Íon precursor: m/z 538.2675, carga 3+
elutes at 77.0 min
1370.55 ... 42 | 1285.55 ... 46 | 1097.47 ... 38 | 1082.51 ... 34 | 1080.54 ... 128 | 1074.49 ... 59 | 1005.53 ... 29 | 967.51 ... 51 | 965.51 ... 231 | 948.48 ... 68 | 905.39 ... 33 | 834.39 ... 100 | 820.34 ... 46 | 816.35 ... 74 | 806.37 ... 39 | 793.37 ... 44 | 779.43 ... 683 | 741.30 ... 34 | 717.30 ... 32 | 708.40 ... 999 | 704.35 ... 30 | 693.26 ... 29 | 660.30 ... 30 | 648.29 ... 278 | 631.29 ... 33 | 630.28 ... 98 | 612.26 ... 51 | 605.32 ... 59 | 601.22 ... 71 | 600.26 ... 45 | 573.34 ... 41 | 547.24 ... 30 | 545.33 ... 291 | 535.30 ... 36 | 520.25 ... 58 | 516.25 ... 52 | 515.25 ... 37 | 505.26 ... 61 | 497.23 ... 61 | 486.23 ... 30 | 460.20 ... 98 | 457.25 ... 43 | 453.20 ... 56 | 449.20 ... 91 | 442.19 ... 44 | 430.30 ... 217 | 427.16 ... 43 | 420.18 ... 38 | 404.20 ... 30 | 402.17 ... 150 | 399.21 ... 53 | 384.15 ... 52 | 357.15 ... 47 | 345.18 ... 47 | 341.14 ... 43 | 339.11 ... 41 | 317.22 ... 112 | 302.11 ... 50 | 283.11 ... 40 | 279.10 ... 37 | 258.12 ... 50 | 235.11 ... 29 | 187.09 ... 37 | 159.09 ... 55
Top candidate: TSGSSLDWAYDLGIK
Match probability: 0.99
Other candidates: none
Mods: none
Precursor error: +1.6 ppm
Matched intensity: 65%
Bonds covered: 8 of 14
Protein match: Mast cell carboxypeptidase A (Cpa3, P21961)
Residues: 353-367
Precursor neutral mass: 1611.781 Da
Ion assignments:
- imm. W, 159.09
- int AY, 235.11
- int DW, 302.11
- y(3), 317.22
- int GSSL, 345.18
- b(5)-18, 402.17
- b(5), 420.18
- y(4), 430.30
- int YDLG, 449.20
- b(6)-18, 515.25
- y(5), 545.33
- b(7)-18, 630.28
- b(7), 648.29
- y(13)-17^2+, 704.35
- y(6), 708.40
- y(7), 779.43
- b(8)-18, 816.35
- y(8)-17, 948.48
- y(8), 965.51
- y(9), 1080.54

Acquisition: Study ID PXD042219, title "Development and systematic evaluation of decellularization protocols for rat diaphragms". The biological source of the sample is Rattus norvegicus. Protein digestion was performed with trypsin. Spectrometer: impact II.